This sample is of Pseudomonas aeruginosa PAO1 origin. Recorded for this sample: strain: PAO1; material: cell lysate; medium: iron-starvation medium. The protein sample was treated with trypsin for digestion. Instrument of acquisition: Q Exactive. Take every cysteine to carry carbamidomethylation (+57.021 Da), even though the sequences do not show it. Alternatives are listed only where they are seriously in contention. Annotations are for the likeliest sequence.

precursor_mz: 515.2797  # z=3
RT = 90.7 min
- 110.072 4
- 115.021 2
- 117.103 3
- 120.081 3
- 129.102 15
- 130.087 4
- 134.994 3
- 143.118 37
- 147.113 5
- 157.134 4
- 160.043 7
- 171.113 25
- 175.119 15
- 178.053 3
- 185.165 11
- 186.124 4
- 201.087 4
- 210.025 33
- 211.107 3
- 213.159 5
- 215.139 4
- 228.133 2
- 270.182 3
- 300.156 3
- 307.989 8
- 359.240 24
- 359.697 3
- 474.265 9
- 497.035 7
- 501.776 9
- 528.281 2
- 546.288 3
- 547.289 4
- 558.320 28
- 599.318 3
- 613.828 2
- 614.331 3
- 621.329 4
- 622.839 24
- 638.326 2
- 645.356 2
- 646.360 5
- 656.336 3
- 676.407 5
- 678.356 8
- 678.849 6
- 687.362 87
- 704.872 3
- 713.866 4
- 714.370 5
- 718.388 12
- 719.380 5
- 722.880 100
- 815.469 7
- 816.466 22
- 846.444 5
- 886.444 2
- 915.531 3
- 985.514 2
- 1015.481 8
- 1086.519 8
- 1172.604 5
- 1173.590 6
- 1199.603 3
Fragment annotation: 175.12 is y1 +R; 359.24 is y3 +LA; 474.27 is y4 +D; 621.33 is y5 +F; 718.39 is y6 +P; 359.70 is y6 2+; 846.44 is y7 +Q; 501.78 is y8 2+ +R; 558.32 is y9 2+ +I; 622.84 is y10 2+ +E; 687.36 is y11 2+ +E; 722.88 is y12 2+ +A; 171.11 is b2 +VA; 300.16 is b3 +E; 985.51 is y8-NH3; 614.33 is y10-NH3 2+; 678.36 is y11-H2O 2+; 678.85 is y11-NH3 2+; 714.37 is y12-NH3 2+; 143.12 is a2; 201.09 is int. AE; 528.28 is int. EEIR; 120.08 is imm. F
Putative IDs:
* VAEEIRQPFDLAR (confidence 99%)
Mods: none
Molecular formula: C68H110N20O21
Bond coverage: 11 of 12
Measured neutral mass: 1542.817 Da
Order taken from the database: L11-A12